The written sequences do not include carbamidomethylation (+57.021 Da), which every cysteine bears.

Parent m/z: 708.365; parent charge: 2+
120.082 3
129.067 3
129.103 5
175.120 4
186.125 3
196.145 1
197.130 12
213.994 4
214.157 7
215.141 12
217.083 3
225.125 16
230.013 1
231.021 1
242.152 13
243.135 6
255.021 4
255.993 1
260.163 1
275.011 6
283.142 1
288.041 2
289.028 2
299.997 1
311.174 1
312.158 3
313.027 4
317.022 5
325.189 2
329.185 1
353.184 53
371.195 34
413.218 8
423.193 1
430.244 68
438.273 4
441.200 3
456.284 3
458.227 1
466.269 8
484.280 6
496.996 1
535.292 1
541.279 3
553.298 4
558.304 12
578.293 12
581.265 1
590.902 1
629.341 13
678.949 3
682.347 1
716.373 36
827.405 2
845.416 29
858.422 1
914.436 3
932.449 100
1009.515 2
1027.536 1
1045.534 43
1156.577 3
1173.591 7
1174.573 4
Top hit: ELQISESAQPGTR
Confidence: very strong
Close rivals: none in contention
PTMs: none
Formula: C58H98N18O23
Theoretical neutral mass: 1414.7052 Da
Cleavages seen: 9 of 12
Neutral mass: 1414.715 Da
Order not fixed by the main ion series: E1-L2, P10-T12
Assigned peaks: {"y1": 175.120, "int(LQ-CO)": 214.157, "a2": 215.141, "int(SE)": 217.083, "b2-H2O": 225.125, "int(LQ)": 242.152, "b2": 243.135, "int(QPG)": 283.142, "int(QIS-H2O)": 311.174, "int(QIS)": 329.185, "b3-H2O": 353.184, "b3": 371.195, "y4-NH3": 413.218, "y4": 430.244, "a4": 456.284, "int(QISE)": 458.227, "b4-H2O": 466.269, "b4": 484.280, "y5-NH3": 541.279, "b5-H2O": 553.298, "y5": 558.304, "y11-H2O++": 578.293, "y6": 629.341, "b6-H2O": 682.347, "y7": 716.373, "y8-H2O": 827.405, "y8": 845.416, "b8": 858.422, "y9-H2O": 914.436, "y9": 932.449, "y10": 1045.534, "y11-NH3": 1156.577, "y11": 1173.591}

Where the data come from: The biological material was derived from Homo sapiens. Fragmentation was done with HCD.